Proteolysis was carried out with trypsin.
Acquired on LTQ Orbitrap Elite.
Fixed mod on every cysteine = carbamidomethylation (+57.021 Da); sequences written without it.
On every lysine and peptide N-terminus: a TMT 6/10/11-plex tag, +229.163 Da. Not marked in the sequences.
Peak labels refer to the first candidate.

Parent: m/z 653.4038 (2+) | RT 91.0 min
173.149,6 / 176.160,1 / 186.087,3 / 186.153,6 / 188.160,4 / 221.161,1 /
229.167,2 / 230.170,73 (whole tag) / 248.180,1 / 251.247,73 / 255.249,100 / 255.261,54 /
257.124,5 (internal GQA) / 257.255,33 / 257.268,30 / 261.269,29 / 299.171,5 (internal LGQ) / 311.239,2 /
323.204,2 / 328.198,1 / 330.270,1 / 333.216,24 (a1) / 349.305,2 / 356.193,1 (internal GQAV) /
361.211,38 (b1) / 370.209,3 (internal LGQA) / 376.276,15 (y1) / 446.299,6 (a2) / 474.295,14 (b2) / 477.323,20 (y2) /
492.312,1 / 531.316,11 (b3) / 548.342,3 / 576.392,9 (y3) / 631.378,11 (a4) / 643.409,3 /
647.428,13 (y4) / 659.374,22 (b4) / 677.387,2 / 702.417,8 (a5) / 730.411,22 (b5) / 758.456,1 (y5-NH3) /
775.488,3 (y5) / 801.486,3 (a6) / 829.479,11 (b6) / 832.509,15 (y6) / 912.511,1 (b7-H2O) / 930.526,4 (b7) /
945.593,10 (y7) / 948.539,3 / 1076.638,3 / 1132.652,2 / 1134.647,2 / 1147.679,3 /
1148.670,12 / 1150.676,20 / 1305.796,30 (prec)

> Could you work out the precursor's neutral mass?
1304.793 Da, i.e. (m/z − 1.00728) × 2.

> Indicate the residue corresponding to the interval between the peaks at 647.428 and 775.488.
Here the gap is 128.060, a match for glutamine (Q) with its residue mass of 128.059.

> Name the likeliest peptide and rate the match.
MLGQAVTK [almost certain, 99%]